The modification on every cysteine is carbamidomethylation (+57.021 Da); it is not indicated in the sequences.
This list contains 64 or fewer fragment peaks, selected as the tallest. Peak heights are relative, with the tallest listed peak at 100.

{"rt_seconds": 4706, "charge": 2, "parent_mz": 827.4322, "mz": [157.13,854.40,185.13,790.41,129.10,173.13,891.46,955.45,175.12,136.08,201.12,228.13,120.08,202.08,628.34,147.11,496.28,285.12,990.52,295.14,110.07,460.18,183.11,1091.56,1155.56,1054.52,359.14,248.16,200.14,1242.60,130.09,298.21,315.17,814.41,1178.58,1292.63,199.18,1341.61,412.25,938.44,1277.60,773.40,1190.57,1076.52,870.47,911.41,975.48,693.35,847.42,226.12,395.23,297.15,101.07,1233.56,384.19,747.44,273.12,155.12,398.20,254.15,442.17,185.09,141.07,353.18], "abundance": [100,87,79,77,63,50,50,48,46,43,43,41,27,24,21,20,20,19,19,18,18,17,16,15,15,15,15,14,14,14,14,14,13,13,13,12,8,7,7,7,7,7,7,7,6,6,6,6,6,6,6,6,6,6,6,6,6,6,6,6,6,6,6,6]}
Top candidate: AIINSTVTPNM[+15.9949]TFTK
How sure: 99%
Competing matches: nothing close
Calculated mass: 1652.8444 Da; Share of listed intensity explained: 57%
Assigned peaks: 147.11: y_1 | 248.16: y_2 | 395.23: y_3 | 496.28: y_4 | 854.40: y_7 | 955.45: y_8 | 1054.52: y_9 | 1155.56: y_10 | 1242.60: y_11 | 185.13: b_2 | 298.21: b_3 | 412.25: b_4 | 129.10: y_1-H2O | 130.09: y_1-NH3 | 693.35: y_6-CH4SO | 790.41: y_7-CH4SO | 891.46: y_8-CH4SO | 990.52: y_9-CH4SO | 157.13: a_2 | 297.15: int INS-H2O | 315.17: int INS | 359.14: int PNM[+15.9949] | 460.18: int TPNM[+15.9949] | 120.08: immonium F

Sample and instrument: The sample originates from Homo sapiens. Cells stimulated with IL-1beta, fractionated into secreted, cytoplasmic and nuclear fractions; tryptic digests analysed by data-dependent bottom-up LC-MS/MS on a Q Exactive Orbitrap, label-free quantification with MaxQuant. The proteins were cleaved with trypsin. Fragmented by HCD.